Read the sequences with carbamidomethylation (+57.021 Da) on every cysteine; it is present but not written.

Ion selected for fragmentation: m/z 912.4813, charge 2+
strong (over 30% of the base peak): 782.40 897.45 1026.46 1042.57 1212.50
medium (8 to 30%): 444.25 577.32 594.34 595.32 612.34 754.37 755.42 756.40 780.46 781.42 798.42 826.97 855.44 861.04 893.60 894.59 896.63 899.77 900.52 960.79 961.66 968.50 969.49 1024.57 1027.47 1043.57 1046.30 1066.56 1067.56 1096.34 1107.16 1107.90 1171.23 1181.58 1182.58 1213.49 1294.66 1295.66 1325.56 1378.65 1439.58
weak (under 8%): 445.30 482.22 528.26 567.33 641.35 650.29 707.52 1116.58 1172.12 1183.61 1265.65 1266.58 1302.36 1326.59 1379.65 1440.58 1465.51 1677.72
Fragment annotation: 782.40 -> y6, 897.45 -> y7 +D, 1026.46 -> y8 +E, 1212.50 -> y9 +W, 1325.56 -> y10 +L, 1439.58 -> y11 +N, 612.34 -> b6, 798.42 -> b7 +W, 1042.57 -> b9 +ED, 1465.51 -> b12 +PYY, 1677.72 -> b14 +LV, 482.22 -> b5-NH3, 594.34 -> b6-H2O, 780.46 -> b7-H2O, 781.42 -> b7-NH3, 1027.47 -> y8 isotope, 1043.57 -> b9 isotope, 1213.49 -> y9 isotope, 1326.59 -> y10 isotope, 1440.58 -> y11 isotope
Top hit: LGTLNLWEDPYYLVK, probability 0.99
Mods: none | Formula: C88H130N18O24 | Monoisotopic mass: 1822.9505 Da | Mass error: -1.4 ppm | Explained intensity: 48% | Bond coverage: 8 of 14 | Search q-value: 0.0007 | Measured neutral mass: 1822.948 Da | Order taken from the database: L1-L4, P10-Y12, L13-V14

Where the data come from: The sample is from Homo sapiens. Experimental condition: strain: 293T; material: cell lysate; extract: streptavidin affinity purification. Proteins were subjected to digestion with trypsin. The experiment used LTQ Orbitrap Velos as its mass spectrometer. Expect fragment mass errors of up to 0.5 m/z.